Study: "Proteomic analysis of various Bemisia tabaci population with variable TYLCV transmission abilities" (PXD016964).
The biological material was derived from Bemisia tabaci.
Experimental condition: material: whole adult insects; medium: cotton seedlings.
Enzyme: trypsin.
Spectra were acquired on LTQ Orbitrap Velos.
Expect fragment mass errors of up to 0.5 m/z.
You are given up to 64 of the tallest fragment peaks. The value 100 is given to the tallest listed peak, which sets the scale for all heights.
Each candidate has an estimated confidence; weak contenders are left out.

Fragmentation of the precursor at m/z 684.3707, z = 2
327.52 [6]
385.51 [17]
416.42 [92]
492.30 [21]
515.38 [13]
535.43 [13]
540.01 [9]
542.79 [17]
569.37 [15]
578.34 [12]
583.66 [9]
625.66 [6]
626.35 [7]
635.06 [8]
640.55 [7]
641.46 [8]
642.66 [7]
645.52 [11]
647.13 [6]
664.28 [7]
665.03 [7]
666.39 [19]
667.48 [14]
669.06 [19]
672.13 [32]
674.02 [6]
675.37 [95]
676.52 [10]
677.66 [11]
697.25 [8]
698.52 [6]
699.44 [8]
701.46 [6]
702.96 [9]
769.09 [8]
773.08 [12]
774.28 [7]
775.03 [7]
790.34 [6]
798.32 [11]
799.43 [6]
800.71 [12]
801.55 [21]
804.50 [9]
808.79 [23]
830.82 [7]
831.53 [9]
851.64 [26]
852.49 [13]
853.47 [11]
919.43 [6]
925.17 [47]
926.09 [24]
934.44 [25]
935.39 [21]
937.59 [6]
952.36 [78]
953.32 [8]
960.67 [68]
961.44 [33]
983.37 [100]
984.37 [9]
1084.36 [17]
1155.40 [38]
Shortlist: {"VIATPANWVPGDK": "99%"}
Theoretical neutral mass: 1366.7245 Da
Error: +1.7 ppm
Bond coverage: 5 of 12
Fragment matches:
- y4, 416.42
- y9²⁺, 492.30
- y5, 515.38
- y10²⁺, 542.79
- y11²⁺, 578.34
- precursor-H2O²⁺, 675.37
- y7-NH3, 798.32
- y7-NH3 iso1, 799.43
- b9-H2O, 934.44
- b9, 952.36
- b9 iso1, 953.32
- y9, 983.37
- y9 iso1, 984.37
- y10, 1084.36
- y11, 1155.40